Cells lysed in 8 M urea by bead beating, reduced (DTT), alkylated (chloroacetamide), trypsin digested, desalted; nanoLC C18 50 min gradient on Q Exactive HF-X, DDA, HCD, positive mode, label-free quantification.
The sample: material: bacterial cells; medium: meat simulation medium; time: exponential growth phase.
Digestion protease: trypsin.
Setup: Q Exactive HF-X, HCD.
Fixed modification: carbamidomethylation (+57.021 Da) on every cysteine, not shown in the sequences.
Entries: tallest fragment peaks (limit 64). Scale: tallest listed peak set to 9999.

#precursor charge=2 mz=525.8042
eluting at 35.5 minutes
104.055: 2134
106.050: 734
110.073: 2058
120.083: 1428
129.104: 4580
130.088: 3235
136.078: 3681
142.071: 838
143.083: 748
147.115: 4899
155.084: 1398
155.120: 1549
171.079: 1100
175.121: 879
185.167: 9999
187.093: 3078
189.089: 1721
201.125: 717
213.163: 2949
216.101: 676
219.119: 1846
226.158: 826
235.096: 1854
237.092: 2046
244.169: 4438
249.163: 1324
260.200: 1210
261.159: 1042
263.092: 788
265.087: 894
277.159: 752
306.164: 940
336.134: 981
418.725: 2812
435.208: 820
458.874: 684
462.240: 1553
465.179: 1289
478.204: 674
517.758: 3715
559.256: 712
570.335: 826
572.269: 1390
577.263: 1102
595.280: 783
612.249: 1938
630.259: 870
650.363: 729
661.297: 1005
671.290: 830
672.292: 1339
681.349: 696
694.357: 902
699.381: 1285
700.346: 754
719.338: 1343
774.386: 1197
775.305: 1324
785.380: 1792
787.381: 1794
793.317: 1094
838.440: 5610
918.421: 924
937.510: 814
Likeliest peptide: IVSTGSYVPK
Confidence: 99%
Chemical formula: C48H79N11O15
Theoretical neutral mass: 1049.5757 Da
Error: +17.2 ppm
Matched intensity: 38%
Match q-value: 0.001
Source protein: Beta-ketoacyl-[acyl-carrier-protein] synthase III (fabH, A0AAW9JUG5)
Residues: 5-14
Observed mass: 1049.594 Da
Order not shown by the fragments: S3-T4, G5-V8
What each peak is: {"129.104": "y1-H2O", "130.088": "y1-NH3", "136.078": "imm(Y)", "147.115": "y1", "185.167": "a2", "213.163": "b2", "226.158": "y2-H2O", "244.169": "y2", "650.363": "y6", "838.440": "y8", "937.510": "y9"}